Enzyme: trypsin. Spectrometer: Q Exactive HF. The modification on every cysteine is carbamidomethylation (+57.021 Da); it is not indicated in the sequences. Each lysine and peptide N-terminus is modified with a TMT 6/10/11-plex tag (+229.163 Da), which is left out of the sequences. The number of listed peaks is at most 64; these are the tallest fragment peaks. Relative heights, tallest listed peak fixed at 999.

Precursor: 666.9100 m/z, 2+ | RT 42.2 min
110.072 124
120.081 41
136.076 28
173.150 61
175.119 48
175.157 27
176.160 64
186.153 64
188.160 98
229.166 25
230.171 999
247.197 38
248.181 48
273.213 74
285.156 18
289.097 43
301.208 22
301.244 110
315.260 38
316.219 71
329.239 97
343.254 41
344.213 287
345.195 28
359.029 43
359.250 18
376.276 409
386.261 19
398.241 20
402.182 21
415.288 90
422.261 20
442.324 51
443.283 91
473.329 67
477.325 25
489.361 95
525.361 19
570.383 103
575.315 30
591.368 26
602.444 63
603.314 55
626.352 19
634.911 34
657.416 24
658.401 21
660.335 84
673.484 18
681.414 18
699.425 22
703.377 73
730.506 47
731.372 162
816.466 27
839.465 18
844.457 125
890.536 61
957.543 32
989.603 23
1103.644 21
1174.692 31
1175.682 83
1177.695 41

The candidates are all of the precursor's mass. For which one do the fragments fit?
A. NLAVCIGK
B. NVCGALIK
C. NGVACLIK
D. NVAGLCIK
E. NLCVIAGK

NVCGALIK, candidate B.

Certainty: secure
Fragment assignments: 230.17 intact tag | 289.10 int CGA | 316.22 a1 | 344.21 b1 | 359.25 y1-NH3 | 376.28 y1 | 402.18 int CGAL | 415.29 a2 | 443.28 b2 | 489.36 y2 | 575.32 a3 | 602.44 y3 | 603.31 b3 | 658.40 precursor-NH3^2 | 660.34 b4 | 673.48 y4 | 703.38 a5 | 730.51 y5 | 731.37 b5 | 816.47 a6 | 844.46 b6 | 890.54 y6 | 957.54 b7 | 989.60 y7